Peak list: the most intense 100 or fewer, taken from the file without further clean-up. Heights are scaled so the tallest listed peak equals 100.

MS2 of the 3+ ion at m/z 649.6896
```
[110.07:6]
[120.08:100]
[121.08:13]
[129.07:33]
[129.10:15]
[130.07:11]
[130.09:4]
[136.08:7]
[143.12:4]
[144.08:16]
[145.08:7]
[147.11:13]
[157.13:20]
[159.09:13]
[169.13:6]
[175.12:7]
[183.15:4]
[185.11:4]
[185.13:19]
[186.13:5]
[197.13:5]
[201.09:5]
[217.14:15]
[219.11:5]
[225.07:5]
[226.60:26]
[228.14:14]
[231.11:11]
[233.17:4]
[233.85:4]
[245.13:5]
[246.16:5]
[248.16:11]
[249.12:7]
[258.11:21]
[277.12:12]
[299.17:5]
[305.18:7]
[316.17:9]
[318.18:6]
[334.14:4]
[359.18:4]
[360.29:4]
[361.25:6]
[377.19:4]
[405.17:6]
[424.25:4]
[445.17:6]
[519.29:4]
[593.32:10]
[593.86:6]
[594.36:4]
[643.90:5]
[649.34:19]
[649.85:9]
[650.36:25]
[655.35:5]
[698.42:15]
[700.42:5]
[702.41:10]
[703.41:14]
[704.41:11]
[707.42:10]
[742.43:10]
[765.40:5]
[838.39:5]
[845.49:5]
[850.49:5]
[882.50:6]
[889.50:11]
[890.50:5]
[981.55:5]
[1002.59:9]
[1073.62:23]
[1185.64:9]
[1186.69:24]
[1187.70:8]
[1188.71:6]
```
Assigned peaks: y1+ (147.11) | y2+ (248.16) | y3+ (361.25) | y6+ (742.43) | y7+ (889.50) | y8+ (1002.59) | y9+ (1073.62) | y10+ (1186.69) | y10++ (593.86) | y13++ (707.42) | y15++ (845.49) | b2+ (129.07) | b3+ (258.11) | b4+ (405.17) | y1-H2O+ (129.10) | y1-NH3+ (130.09) | y13-H2O++ (698.42) | int(AE) (201.09) | int(ML-CO) (217.14) | int(GAV) (228.14) | int(ML) (245.13) | int(EF-CO) (249.12) | int(EF) (277.12) | imm(H) (110.07) | imm(F) (120.08) | y10++ isotope (594.36) | y7+ isotope (890.50) | y10+ isotope (1187.70)
Proposed peptide: GAEFEGAVIALFHMLITK - 0.99
Calculated monoisotopic mass: 1946.0336 Da
Mass error: +6.9 ppm
Intensity explained: 49%
Cleavages seen: 12 of 17
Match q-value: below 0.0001
Order not fixed by the main ion series: G1-A2, G6-V8, H13-L15
Apparently also in the isolation window: LAMLAFLGFVVQHNVTGK/3 at m/z 649.03, with b2+ (185.13) | y3+ (305.18) | b3+ (316.17) | y9+ (981.55) | y11+ (1185.64)

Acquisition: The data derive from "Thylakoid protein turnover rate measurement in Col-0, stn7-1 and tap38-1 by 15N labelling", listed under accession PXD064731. Sample from Arabidopsis thaliana. Recorded for this sample: strain: Col-0; genotype: wild type; treatment: 15N metabolic labelling. Enzymatic digestion was performed using trypsin. The instrument was Orbitrap Exploris 240, and the fragmentation method was HCD.